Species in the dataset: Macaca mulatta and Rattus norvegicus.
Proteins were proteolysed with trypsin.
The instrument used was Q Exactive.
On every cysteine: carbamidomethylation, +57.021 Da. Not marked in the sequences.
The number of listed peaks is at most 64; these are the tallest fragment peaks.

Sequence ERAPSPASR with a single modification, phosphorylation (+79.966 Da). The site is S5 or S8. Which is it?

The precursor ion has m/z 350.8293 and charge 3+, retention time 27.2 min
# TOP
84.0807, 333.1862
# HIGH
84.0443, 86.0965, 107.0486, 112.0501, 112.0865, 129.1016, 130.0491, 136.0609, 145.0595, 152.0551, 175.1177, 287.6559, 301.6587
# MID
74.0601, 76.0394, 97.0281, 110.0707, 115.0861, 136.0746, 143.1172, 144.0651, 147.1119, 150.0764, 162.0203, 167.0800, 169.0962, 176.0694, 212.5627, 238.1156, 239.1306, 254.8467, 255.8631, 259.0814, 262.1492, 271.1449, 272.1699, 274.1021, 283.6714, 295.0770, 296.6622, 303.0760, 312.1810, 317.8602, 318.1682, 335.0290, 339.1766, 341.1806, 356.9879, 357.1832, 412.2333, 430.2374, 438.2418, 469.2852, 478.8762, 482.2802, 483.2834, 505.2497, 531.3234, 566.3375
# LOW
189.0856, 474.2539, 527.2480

Assigned site S5: ERAPS[Phospho]PASR. Localization to S5 is in line with y2 at 262.1492, y3 at 333.1862 and y4 at 430.2374; localization to S8 is not.

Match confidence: 0.99
Fragment ions:
84.0443 → imm E-H2O
112.0865 → imm R-NH3
175.1177 → y1
262.1492 → y2
318.1682 → p-H3PO4³⁺
333.1862 → y3
339.1766 → b3-H2O
357.1832 → b3
430.2374 → y4